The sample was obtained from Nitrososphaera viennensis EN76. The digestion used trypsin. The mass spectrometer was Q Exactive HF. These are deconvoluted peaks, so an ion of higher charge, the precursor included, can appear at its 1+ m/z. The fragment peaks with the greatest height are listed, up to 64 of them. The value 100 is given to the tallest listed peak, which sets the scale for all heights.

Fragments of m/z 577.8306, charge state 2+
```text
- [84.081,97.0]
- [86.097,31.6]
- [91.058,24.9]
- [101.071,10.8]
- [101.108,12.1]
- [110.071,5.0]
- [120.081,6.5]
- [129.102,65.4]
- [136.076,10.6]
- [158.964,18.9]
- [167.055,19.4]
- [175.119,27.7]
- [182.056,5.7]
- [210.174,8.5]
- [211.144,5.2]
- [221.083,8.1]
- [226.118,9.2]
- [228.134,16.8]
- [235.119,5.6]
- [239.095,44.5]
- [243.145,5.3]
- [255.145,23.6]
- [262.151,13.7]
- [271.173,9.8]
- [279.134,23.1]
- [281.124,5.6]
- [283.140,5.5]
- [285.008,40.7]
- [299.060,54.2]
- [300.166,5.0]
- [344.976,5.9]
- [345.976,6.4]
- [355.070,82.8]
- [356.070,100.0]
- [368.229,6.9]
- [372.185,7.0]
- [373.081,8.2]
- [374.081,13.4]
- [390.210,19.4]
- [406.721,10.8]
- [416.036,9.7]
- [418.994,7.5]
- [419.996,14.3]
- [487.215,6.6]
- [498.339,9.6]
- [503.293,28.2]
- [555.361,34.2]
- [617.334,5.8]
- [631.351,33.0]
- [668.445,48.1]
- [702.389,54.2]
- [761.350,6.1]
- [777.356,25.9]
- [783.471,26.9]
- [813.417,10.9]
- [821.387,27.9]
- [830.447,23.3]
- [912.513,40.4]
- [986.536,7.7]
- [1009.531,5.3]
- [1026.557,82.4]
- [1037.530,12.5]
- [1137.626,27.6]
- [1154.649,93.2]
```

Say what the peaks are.
Imm-K-NH3 (84.081), Imm-L/I (86.097), a(1) (101.108), y(1) (175.119), b(2)-NH3 (226.118), b(2) (243.145), y(2)-NH3 (271.173), b(3) (372.185), b(4) (487.215), y(4) (498.339), y(5) (555.361), y(6) (668.445), y(7) (783.471), y(8) (912.513), y(9)-NH3 (1009.531), y(9) (1026.557), prec (1154.649)

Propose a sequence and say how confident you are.
KNEDLGPLLR (confident, 99%)

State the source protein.
Putative peptidase M50 (NVIE_006490, A0A060HH13), residues 231 to 240.

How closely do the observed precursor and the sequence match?
Using the theoretical m/z of 577.8300, one obtains an error of +1.0 ppm.